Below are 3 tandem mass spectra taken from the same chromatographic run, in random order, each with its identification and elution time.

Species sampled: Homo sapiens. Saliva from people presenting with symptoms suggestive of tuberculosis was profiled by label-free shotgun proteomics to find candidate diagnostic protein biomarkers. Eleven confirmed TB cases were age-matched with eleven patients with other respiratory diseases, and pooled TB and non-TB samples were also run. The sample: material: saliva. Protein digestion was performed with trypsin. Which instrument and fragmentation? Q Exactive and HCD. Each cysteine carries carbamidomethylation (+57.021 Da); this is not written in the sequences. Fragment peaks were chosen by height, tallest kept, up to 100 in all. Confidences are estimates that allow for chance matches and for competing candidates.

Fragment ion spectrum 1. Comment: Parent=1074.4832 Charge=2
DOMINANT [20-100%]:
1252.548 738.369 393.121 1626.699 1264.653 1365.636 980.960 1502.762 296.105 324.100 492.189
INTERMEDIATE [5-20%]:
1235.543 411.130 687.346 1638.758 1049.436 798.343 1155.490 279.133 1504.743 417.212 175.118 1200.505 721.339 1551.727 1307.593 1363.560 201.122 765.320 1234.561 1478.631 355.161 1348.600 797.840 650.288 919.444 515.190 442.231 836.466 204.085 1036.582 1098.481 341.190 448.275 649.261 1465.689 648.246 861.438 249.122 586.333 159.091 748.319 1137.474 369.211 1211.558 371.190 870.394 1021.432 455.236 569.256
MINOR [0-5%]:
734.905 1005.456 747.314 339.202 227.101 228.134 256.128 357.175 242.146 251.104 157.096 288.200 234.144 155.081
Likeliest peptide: CYSVSSVLPGCAEPWNHGK (99%)
Matched peaks: 341.190 y3, 455.236 y4, 738.369 y6, 1098.481 y9, 1155.490 y10, 1252.548 y11, 1365.636 y12, 1551.727 y14, 1638.758 y15, 324.100 b2, 411.130 b3, 721.339 y6-NH3, 1137.474 y10-H2O, 569.256 y10-H2O^2+, 1234.561 y11-H2O, 1235.543 y11-NH3, 1348.600 y12-NH3, 393.121 b3-H2O, 492.189 b4-H2O, 765.320 b7-H2O, 296.105 a2, 155.081 PG internal, 227.101 EP internal, 251.104 YS internal, 515.190 PGCAE internal, 159.091 imm W
Retention time: 57.2 min

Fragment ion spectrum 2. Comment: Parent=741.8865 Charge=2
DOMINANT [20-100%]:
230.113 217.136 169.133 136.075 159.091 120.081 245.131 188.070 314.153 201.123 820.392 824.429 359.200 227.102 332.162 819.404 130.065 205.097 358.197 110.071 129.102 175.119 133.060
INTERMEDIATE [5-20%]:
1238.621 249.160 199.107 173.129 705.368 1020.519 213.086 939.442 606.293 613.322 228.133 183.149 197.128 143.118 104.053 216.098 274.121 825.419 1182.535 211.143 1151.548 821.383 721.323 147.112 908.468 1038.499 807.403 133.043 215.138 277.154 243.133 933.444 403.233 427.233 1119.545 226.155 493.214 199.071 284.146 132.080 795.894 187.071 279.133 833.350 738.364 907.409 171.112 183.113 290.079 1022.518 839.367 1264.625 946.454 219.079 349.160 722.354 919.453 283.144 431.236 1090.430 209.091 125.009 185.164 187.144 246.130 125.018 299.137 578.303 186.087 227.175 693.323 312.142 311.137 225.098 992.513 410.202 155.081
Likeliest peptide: IMSLVDPNHSGLVT (99%)
Matched peaks: 613.322 y6, 824.429 y8, 939.442 y9, 1038.499 y10, 1238.621 y12, 245.131 b2, 332.162 b3, 1151.548 b11, 1264.625 b12, 201.123 y2-H2O, 807.403 y8-NH3, 1020.519 y10-H2O, 314.153 b3-H2O, 427.233 b4-H2O, 217.136 a2, 349.160 PNH internal, 493.214 PNHSG internal, 606.293 PNHSGL internal, 104.053 imm M, 110.071 imm H
Retention time: 59.8 min

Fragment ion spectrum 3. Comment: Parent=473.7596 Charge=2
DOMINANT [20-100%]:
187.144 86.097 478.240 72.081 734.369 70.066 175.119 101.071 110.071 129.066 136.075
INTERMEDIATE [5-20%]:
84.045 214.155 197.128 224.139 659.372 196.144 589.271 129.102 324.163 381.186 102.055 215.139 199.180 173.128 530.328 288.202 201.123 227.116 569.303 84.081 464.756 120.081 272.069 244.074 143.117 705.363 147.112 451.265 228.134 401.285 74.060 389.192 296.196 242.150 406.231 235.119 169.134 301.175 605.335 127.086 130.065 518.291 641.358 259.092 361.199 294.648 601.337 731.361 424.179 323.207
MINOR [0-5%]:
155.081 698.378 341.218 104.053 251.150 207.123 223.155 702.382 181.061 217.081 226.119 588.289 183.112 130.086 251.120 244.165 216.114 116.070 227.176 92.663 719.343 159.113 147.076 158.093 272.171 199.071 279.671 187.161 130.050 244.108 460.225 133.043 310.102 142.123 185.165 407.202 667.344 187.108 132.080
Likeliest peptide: QLVQPGPHA (99%)
Matched peaks: 227.116 y2, 324.163 y3, 381.186 y4, 478.240 y5, 705.363 y7, 242.150 b2, 341.218 b3, 589.271 y6-NH3, 224.139 b2-H2O, 323.207 b3-H2O, 451.265 b4-H2O, 605.335 b6-H2O, 702.382 b7-H2O, 101.071 a1, 214.155 a2, 464.756 p-H2O^2+, 389.192 PGPH internal, 70.066 imm P, 72.081 imm V, 84.045 imm Q-NH3, 86.097 imm L/I, 110.071 imm H
Retention time: 23.4 min